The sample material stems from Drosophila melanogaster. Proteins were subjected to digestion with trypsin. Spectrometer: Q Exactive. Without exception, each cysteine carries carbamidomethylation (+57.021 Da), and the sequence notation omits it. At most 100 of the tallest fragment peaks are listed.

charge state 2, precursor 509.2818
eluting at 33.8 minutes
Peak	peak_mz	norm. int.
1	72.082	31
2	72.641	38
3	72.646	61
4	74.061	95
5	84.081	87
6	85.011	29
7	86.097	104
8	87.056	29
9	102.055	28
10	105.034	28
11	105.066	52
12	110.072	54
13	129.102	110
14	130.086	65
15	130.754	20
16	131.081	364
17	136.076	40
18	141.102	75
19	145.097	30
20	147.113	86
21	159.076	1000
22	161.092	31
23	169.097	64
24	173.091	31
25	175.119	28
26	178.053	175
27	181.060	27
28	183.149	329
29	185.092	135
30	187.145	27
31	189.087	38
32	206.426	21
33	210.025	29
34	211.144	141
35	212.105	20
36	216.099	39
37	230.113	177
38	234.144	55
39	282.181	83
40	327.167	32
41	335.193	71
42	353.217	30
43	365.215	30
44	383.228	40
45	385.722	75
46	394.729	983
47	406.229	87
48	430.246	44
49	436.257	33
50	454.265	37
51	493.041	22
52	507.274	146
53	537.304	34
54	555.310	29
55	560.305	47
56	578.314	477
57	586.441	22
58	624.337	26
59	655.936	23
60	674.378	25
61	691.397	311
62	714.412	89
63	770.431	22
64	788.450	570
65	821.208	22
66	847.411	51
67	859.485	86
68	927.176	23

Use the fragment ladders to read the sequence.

The neutral mass calculated from the precursor m/z 509.2818 and charge 2+ is 1016.549 Da.

The y series is read from the C-terminus and starts from water plus a proton (19.018):
y1 147.113: +128.095 = K
y2 234.144: +87.031 = S
y3 335.193: +101.049 = T
y4 406.229: +71.036 = A
y5 507.274: +101.045 = T
y6 578.314: +71.040 = A
y7 691.397: +113.083 = L/I
y8 788.450: +97.053 = P
y9 859.485: +71.035 = A
The gap from the last y ion to the whole peptide (MH+) is 158.07, which corresponds to a gap, perhaps A + S, or G + T

From the N-terminus, the b series, with one proton (1.007) as its origin:
b2 159.076: +158.069 = a gap, perhaps A + S, or G + T
b3 230.113: +71.037 = A
b4 327.167: +97.054 = P

These singly charged ions give only part of the sequence: <158.069>APLATATSK. I and L are not distinguished.

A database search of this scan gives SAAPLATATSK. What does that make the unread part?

SA accounts for the 158.069 gap (calc. 158.069).
The peptide's calculated mass is 1016.550 Da.

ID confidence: confident
Interpreted peaks: 147.113 y1, 234.144 y2, 335.193 y3, 406.229 y4, 507.274 y5, 578.314 y6, 691.397 y7, 788.450 y8, 394.729 y8(2+), 859.485 y9, 430.246 y9(2+), 159.076 b2, 230.113 b3, 327.167 b4, 129.102 y1-H2O, 130.086 y1-NH3, 560.305 y6-H2O, 674.378 y7-NH3, 385.722 y8-H2O(2+), 212.105 b3-H2O, 131.081 a2, 141.102 internal AP-CO, 145.097 internal AT-CO, 161.092 internal TS-CO, 169.097 internal AP, 173.091 internal AT, 183.149 internal PL-CO, 189.087 internal TS, 211.144 internal PL, 282.181 internal APL, 353.217 internal AAPL, 383.228 internal PLAT, 454.265 internal PLATA, 555.310 internal PLATAT, 74.061 immonium T, 84.081 immonium K-NH3, 86.097 immonium L/I